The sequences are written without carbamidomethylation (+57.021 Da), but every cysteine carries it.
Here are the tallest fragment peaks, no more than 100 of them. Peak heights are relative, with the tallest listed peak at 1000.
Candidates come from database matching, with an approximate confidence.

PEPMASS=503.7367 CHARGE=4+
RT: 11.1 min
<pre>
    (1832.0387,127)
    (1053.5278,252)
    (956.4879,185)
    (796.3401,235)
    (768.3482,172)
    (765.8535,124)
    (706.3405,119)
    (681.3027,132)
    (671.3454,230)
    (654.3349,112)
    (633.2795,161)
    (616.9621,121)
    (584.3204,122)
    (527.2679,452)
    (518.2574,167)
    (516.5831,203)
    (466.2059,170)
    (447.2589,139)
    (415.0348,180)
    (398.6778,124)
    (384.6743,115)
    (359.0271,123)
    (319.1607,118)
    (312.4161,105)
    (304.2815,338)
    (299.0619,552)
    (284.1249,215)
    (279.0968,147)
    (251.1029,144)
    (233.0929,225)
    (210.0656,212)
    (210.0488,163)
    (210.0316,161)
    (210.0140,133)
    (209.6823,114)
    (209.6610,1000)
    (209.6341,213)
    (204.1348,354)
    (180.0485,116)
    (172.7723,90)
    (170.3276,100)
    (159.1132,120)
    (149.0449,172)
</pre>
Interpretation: YDSVHGHYPGEVSHKDGK, probability 0.99
Precursor mass error: -0.4 ppm
Cleavages seen: 11 of 17
Source protein: Glyceraldehyde-3-phosphate dehydrogenase (TGGT1_289690, S7UQ54)
Position in protein: 197-214
Species: Toxoplasma gondii
Matched peaks: 204.13 y2, 319.16 y3, 447.26 y4, 584.32 y5, 671.35 y6, 956.49 y9, 1053.53 y10, 527.27 y10^2+, 516.58 y14^3+, 616.96 y17^3+, 279.10 b2, 796.34 b7, 398.68 b7^2+, 518.26 y10-H2O^2+, 765.85 y14-NH3^2+, 251.10 a2, 768.35 a7, 284.12 int. PGE

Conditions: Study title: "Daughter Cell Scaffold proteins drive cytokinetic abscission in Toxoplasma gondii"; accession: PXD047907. The sample was sourced from Toxoplasma gondii GT1. Sample details: material: tachyzoites. Digestion protease: trypsin. These spectra were measured on Q Exactive.